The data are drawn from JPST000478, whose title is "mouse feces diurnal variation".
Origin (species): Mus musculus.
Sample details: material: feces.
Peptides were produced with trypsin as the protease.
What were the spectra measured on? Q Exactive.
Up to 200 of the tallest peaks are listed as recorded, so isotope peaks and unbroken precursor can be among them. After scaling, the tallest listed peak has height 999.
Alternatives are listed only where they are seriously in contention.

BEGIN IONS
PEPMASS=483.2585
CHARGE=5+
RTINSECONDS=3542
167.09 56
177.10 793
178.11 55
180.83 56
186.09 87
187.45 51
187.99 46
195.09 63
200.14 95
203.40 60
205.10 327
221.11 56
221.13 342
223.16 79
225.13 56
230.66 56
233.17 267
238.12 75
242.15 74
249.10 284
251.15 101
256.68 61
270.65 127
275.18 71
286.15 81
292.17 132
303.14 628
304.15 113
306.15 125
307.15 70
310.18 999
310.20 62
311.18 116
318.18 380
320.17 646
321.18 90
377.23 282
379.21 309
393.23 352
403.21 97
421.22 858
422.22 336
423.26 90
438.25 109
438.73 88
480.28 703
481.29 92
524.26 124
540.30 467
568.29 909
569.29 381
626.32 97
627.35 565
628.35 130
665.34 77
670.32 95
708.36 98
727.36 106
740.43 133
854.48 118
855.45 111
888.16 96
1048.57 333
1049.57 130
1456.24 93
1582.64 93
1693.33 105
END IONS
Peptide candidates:
1. YRTFTGFLQHLGHNLFGLYK [99%]
Modified residues: none; Elemental formula: C116H166N30O27; Calculated mass: 2411.2539 Da; Precursor mass error: +0.9 ppm; Share of listed intensity explained: 76%; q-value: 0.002; Neutral mass: 2411.256 Da; Order not fixed by the main ion series: Y1-R2, T5-H10, G12-H13, Y19-K20
Peak annotations: 310.18 = y2, 568.29 = b4, 421.22 = b3, 177.10 = internal-GF-CO, 480.28 = y4, 320.17 = b2, 303.14 = b2-NH3, 627.35 = y5, 540.30 = a4, 569.29 = b4 M+1, 318.18 = internal-GFL, 393.23 = a3, 422.22 = b3 M+1, 1048.57 = y9, 205.10 = internal-GF, 379.21 = internal-LQH, 740.43 = y6, 292.17 = y2-H2O, 628.35 = y5 M+1, 1049.57 = y9 M+1, 306.15 = internal-FTG, 854.48 = y7, 311.18 = y2 M+1, 304.15 = b2-NH3 M+1, 251.15 = internal-HL, 626.32 = b10(2+), 403.21 = b3-H2O, 481.29 = y4 M+1, 321.18 = b2 M+1, 423.26 = y3, 223.16 = internal-HL-CO, 242.15 = internal-LQ, 195.09 = internal-GH, 167.09 = internal-GH-CO, 178.11 = internal-GF-CO M+1